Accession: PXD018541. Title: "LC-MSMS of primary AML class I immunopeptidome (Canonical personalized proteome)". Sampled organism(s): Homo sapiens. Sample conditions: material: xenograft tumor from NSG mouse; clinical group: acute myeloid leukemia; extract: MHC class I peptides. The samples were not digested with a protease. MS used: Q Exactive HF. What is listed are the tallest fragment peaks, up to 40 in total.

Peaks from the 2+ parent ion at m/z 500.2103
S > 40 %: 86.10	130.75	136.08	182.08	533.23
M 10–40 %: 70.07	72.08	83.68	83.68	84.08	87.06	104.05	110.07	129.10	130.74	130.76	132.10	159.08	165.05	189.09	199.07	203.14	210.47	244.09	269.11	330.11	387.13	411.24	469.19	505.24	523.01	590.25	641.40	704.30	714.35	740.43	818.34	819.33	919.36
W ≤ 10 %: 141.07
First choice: GRMGMGNNY
Estimated confidence: very strong
Precursor mass error: -0.2 ppm
Intensity explained: 34%
Cleavages seen: 4 of 8
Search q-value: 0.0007
Source protein: Heterogeneous nuclear ribonucleoprotein H3 (HNRNPH3, P31942)
Residues: 300-308
Organism: Homo sapiens
Labelled peaks: {"182.08": "y1", "533.23": "b5", "590.25": "b6", "704.30": "b7", "818.34": "b8", "505.24": "a5", "87.06": "imm N", "104.05": "imm M", "136.08": "imm Y"}